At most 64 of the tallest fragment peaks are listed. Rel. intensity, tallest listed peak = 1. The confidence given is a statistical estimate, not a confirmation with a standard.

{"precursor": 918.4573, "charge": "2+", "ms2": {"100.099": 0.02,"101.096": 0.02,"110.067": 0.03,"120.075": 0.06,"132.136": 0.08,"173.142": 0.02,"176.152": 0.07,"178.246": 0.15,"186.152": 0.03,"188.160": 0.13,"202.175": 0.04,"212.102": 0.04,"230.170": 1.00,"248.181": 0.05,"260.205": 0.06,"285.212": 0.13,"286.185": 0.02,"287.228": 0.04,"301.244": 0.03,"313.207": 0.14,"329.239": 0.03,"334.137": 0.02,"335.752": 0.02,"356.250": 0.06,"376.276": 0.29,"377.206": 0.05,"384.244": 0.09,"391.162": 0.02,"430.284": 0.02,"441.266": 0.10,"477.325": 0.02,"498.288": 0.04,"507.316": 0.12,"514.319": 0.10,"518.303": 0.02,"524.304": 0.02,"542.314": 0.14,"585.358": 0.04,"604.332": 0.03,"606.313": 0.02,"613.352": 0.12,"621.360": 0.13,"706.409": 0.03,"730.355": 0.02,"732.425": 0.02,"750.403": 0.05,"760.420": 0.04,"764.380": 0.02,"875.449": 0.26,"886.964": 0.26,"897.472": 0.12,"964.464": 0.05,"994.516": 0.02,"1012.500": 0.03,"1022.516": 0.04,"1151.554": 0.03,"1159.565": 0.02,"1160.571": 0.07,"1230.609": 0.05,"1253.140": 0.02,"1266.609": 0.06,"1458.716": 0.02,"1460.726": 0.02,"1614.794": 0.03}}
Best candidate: (tmt)-M(ox)AGTAFDFENMK(tmt) (0.99)
Chemical formula: C75[13C]8H128N16[15N]2O24S2 | Precursor mass error: +0.1 ppm | Organism: Homo sapiens
Peak assignments: intact tag at 230.17 | y1 at 376.28 | b7-CH4SO at 875.45 | b4-CH4SO at 542.31 | y3 at 621.36 | b5-CH4SO at 613.35 | y5 at 897.47 | y2 at 507.32 | b3-CH4SO at 441.27 | b2-CH4SO at 384.24 | b1 at 377.21 | y4 at 750.40 | y8 at 1230.61 | b8-CH4SO at 1022.52 | b6-CH4SO at 760.42 | y6 at 1012.50 | b9-CH4SO at 1151.55 | y3-NH3 at 604.33 | y7 at 1159.57 | b4 at 606.31 | y11++ at 730.36

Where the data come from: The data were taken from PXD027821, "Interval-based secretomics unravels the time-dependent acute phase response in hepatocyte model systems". Sample organism: Homo sapiens. Cleavage enzyme: trypsin. Acquisition was done on Q Exactive.